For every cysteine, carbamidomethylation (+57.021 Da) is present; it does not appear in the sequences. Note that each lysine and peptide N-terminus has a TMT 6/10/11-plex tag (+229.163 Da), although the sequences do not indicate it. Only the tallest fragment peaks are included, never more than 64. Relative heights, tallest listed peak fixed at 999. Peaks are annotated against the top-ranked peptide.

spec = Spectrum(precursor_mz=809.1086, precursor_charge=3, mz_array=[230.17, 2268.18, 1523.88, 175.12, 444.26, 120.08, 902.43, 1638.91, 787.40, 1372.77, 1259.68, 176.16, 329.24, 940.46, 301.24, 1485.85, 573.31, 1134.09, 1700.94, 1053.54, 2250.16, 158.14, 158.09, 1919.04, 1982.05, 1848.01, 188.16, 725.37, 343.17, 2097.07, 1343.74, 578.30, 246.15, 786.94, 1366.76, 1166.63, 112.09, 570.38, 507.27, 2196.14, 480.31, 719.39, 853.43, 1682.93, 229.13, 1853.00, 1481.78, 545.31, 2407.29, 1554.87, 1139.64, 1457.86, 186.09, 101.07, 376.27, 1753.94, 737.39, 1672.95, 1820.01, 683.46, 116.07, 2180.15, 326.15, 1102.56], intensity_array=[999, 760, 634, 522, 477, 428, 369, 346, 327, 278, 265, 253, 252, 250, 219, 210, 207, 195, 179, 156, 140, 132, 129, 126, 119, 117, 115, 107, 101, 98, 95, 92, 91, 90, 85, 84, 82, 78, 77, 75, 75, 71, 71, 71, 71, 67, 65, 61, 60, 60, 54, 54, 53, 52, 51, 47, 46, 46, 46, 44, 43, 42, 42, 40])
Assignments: 175.12 -> y1; 246.15 -> y2; 507.27 -> y4; 578.30 -> y5; 725.37 -> y6; 853.43 -> y7; 940.46 -> y8; 1053.54 -> y9; 1166.63 -> y10; 1523.88 -> y11; 1638.91 -> y12; 1753.94 -> y13; 1853.00 -> y14; 1982.05 -> y15; 2097.07 -> y16; 329.24 -> b1; 444.26 -> b2; 573.31 -> b3; 787.40 -> b5; 902.43 -> b6; 1259.68 -> b7; 1372.77 -> b8; 1485.85 -> b9; 786.94 -> b10++; 1700.94 -> b11; 1848.01 -> b12; 1919.04 -> b13; 2180.15 -> b15; 158.09 -> y1-NH3; 229.13 -> y2-NH3; 343.17 -> y3-NH3; 1554.87 -> b10-H2O; 1682.93 -> b11-H2O; 301.24 -> a1; 545.31 -> a3; 1457.86 -> a9; 1672.95 -> a11; 1820.01 -> a12; 186.09 -> internal-NA; 101.07 -> Q immonium; 112.09 -> R-NH3 immonium; 120.08 -> F immonium; 230.17 -> tag ion
Candidates:
* VDEVDDKLLSQFAFNAR (prob. 0.99)
Molecular formula: C103[13C]8H175N25[15N]2O33
Theoretical neutral mass: 2424.3055 Da
Precursor error: -0.6 ppm
Backbone bonds with an ion: 15 of 16
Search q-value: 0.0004
Organism: Nematostella vectensis
Observed mass: 2424.304 Da

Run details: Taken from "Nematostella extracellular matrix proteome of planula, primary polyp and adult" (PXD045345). Sample: Nematostella vectensis. The sample: material: decellularized mesoglea (extracellular matrix). Digestion: trypsin. The instrument was Q Exactive.